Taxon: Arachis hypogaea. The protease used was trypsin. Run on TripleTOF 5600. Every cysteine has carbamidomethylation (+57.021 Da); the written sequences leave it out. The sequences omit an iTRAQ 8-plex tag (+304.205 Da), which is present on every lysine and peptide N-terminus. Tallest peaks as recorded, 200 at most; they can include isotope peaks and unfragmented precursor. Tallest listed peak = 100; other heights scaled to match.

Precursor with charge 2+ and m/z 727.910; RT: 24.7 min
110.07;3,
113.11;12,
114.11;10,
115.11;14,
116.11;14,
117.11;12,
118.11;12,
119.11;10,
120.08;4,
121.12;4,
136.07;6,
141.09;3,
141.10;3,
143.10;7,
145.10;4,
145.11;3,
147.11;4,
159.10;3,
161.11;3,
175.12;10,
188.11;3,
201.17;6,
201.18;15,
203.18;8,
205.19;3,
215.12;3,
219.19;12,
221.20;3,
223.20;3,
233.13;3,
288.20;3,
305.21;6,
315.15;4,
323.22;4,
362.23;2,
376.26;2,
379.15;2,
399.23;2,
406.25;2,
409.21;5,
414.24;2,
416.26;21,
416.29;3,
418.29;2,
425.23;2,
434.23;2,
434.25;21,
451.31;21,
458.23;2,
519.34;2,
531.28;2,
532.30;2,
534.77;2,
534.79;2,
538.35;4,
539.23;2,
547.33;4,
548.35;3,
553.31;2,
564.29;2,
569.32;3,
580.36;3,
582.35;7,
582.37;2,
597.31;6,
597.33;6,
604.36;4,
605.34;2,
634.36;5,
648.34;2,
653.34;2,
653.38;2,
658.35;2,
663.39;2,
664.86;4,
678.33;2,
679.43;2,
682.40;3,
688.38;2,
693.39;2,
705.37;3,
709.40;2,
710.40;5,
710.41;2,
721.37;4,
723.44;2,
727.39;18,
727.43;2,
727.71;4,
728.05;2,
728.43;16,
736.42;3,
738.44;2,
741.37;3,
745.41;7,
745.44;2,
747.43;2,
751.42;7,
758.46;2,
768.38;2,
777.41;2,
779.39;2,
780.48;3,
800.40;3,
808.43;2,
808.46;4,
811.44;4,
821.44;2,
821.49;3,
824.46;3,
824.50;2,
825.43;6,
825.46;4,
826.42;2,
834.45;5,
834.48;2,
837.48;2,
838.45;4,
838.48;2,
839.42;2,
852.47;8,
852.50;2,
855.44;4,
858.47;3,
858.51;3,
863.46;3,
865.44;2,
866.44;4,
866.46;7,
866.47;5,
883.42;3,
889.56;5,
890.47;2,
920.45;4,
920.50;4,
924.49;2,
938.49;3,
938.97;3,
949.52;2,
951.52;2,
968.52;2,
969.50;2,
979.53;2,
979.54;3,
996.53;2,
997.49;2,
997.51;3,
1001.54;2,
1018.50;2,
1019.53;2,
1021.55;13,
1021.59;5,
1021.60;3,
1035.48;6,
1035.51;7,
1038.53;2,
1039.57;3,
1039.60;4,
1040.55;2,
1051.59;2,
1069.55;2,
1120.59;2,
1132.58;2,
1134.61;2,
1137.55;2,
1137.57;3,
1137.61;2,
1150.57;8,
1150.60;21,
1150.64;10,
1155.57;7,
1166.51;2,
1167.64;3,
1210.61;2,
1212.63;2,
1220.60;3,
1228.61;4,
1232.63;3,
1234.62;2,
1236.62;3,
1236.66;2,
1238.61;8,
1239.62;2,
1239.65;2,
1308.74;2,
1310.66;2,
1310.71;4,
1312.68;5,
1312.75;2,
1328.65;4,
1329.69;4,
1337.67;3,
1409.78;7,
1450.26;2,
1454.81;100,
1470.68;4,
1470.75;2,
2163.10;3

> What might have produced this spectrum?
EYITLDQLR (99%)

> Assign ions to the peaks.
m/z 113.11: tag reporter
m/z 114.11: tag reporter
m/z 115.11: tag reporter
m/z 116.11: tag reporter
m/z 117.11: tag reporter
m/z 118.11: tag reporter
m/z 119.11: tag reporter
m/z 121.12: tag reporter
m/z 136.07: immonium Y
m/z 175.12: y1
m/z 288.20: y2
m/z 305.21: cleaved tag
m/z 399.23: y3-NH3
m/z 406.25: a1
m/z 416.26: y3
m/z 434.25: b1
m/z 531.28: y4
m/z 569.32: a2
m/z 597.31: b2
m/z 682.40: a3
m/z 710.40: b3
m/z 745.41: y6
m/z 811.44: b4
m/z 858.51: y7
m/z 1021.55: y8
m/z 1039.57: b6
m/z 1150.60: b7-NH3
m/z 1167.64: b7
m/z 1454.81: precursor